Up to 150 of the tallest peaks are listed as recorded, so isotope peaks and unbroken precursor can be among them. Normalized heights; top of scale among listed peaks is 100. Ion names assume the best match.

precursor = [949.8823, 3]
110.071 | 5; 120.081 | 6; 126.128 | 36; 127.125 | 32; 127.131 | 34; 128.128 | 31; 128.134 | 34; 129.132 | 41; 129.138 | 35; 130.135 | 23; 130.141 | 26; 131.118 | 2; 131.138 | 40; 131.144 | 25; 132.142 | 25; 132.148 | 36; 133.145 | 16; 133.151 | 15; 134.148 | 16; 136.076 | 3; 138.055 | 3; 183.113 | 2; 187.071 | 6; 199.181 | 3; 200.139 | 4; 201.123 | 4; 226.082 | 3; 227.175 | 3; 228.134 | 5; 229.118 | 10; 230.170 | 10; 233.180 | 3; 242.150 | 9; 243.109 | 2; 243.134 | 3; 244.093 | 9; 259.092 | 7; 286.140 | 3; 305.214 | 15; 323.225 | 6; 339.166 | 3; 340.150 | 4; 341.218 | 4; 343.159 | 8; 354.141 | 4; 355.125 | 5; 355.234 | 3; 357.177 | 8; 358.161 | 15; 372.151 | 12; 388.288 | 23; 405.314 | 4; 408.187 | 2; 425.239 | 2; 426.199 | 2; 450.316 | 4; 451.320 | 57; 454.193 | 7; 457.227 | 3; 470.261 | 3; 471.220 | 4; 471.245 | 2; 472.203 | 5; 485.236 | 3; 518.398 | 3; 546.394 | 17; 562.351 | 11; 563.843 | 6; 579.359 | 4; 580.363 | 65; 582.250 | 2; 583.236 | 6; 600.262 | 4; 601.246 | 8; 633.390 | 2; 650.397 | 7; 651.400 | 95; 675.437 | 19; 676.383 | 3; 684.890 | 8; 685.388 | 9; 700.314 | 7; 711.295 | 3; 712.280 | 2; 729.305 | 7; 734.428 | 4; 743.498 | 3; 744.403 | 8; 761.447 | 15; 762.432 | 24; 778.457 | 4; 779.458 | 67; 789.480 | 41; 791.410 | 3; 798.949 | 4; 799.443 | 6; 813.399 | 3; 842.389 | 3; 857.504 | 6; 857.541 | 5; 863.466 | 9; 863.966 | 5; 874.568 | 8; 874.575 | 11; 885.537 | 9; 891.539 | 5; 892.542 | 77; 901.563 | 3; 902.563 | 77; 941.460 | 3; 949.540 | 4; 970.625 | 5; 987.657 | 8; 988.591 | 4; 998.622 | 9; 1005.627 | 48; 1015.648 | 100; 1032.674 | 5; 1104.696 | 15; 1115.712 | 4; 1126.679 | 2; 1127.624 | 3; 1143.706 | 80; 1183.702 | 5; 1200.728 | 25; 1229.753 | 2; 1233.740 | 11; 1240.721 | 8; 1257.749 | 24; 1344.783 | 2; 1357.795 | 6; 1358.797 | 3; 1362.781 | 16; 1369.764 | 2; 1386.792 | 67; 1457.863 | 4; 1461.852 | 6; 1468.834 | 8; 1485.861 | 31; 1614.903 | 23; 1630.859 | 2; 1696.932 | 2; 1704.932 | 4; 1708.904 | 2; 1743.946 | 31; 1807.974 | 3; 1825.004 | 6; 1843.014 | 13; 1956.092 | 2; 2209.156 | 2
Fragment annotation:
y1: 451.320
y2: 580.363
y3: 651.400
y4: 779.458
y5: 892.542
y6: 1005.627
y7: 1104.696
y8: 1233.740
y9: 1362.781
y10: 1461.852
y13: 1704.932
b2: 546.394
b3: 675.437
b4: 789.480
b5: 902.563
b6: 1015.648
b7: 1143.706
b8: 1200.728
b9: 1257.749
b10: 1386.792
b11: 1485.861
b12: 1614.903
b13: 1743.946
b14: 1843.014
b15: 1956.092
y2-H2O: 562.351
y3-H2O: 633.390
y4-H2O: 761.447
y4-NH3: 762.432
y6-NH3: 988.591
b5-NH3: 885.537
b6-NH3: 998.622
b7-NH3: 1126.679
b7-NH3²⁺: 563.843
b8-NH3: 1183.702
b9-NH3: 1240.721
b10-NH3: 1369.764
b10-H2O²⁺: 684.890
b10-NH3²⁺: 685.388
b11-NH3: 1468.834
b11-H2O²⁺: 734.428
b12-H2O²⁺: 798.949
b12-NH3²⁺: 799.443
b13-H2O²⁺: 863.466
b14-H2O: 1825.004
a1: 405.314
a2: 518.398
a5: 874.568
a6: 987.657
a7: 1115.712
a9: 1229.753
a10: 1358.797
a11: 1457.863
internal-GE: 187.071
internal-LL-CO: 199.181
internal-NL-CO: 200.139
internal-EV-CO: 201.123
internal-EN-H2O: 226.082
internal-LL: 227.175
internal-NL: 228.134
internal-EV: 229.118
internal-LQ: 242.150
internal-QGG: 243.109
internal-LE: 243.134
internal-EN: 244.093
internal-EE: 259.092
internal-GEV: 286.140
internal-LEN-H2O: 339.166
internal-EVE-H2O: 340.150
internal-NLL: 341.218
internal-GGEV: 343.159
internal-LLQ: 355.234
internal-LEN: 357.177
internal-EVE: 358.161
internal-QGGE: 372.151
internal-VEEV: 457.227
internal-LENL: 470.261
internal-EEVI: 471.245
intact tag: 305.214
reporter ion: 126.128
reporter ion: 127.125
reporter ion: 127.131
reporter ion: 128.128
reporter ion: 128.134
reporter ion: 129.132
reporter ion: 129.138
reporter ion: 130.135
reporter ion: 130.141
reporter ion: 131.138
reporter ion: 131.144
reporter ion: 132.142
reporter ion: 132.148
reporter ion: 133.145
reporter ion: 133.151
reporter ion: 134.148
b13-H2O²⁺ 13C: 863.966
Shortlist:
  K(tmtpro)LENLLQGGEVEEVILQAEK(tmtpro): 0.99
Molecular formula: C114[13C]14H217N27[15N]4O40
Calculated mass: 2846.6250 Da
Precursor error: +0.0 ppm
Explained intensity: 88%
Bonds covered: 18 of 19
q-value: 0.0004

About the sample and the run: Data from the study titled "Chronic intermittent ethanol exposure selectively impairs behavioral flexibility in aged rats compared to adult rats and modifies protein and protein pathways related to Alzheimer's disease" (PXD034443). The sample originates from Rattus norvegicus. Sample conditions: material: hippocampus; time: young adult (8 weeks old at start); tmt mix: ethanol gavage and water gavage rats; fraction: 22. Digested with trypsin. Analysis was carried out on Q Exactive HF.